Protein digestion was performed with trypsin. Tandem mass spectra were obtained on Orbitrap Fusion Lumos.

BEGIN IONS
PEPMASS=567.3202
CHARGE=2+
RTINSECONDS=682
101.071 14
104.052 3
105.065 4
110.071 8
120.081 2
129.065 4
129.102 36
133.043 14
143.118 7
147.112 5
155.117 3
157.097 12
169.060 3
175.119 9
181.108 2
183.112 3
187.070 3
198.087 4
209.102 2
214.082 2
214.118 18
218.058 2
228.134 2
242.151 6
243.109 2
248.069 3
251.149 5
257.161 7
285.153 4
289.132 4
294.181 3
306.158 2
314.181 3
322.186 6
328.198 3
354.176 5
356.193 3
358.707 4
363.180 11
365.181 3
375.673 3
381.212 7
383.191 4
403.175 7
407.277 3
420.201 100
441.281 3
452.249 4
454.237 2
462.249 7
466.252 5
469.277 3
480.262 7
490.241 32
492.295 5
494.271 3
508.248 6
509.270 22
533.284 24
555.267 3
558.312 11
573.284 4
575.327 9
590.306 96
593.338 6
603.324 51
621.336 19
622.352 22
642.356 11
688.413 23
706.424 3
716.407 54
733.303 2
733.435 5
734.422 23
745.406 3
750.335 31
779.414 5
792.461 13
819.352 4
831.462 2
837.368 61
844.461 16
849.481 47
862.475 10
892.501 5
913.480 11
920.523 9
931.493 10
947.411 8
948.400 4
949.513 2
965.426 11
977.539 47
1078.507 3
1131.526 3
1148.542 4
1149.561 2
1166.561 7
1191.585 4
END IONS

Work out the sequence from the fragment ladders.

The neutral mass is 1132.626 Da for the 2+ precursor at m/z 567.3202.

Reading the y ions from the C-terminus, with water plus a proton (19.018) as the start:
y1 147.112: +128.094 = K
y2 294.181: +147.069 = F
y3 381.212: +87.031 = S
y4 452.249: +71.037 = A
y5 509.270: +57.021 = G
y6 622.352: +113.082 = L/I
y8 792.461: +170.109 = a gap consistent with A + V, or G + L/I
y9 849.481: +57.020 = G
y10 920.523: +71.042 = A
y11 977.539: +57.016 = G
What remains between the final y ion and the whole peptide (MH+)? 156.09 = a gap consistent with R, or G + V

With a proton (1.007) as the starting point, the b ladder from the N-terminus reads:
b? 157.097: +156.090 = a gap consistent with R, or G + V
b? 214.118: +57.021 = G
b? 285.153: +71.035 = A

What the steps support is [gap 156.090]GAG[gap 170.109]LGASFK; they leave the rest open. Each L may be isoleucine.

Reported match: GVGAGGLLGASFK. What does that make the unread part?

156.090 Da is GV, whose residues add up to 156.090.
170.109 Da is GL, whose residues add up to 170.106.
Its calculated mass is 1132.624 Da, and the precursor gives 1132.626.

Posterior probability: 99%
Explained peaks:
147.112 → y1
294.181 → y2
381.212 → y3
452.249 → y4
509.270 → y5
622.352 → y6
792.461 → y8
849.481 → y9
920.523 → y10
977.539 → y11
157.097 → b2
214.118 → b3
285.153 → b4
831.462 → y9-H2O
494.271 → b7-H2O
129.102 → a2
257.161 → a4
558.312 → p-H2O^2
228.134 → internal VGA
242.151 → internal LGA
243.109 → internal GAGG
120.081 → immonium F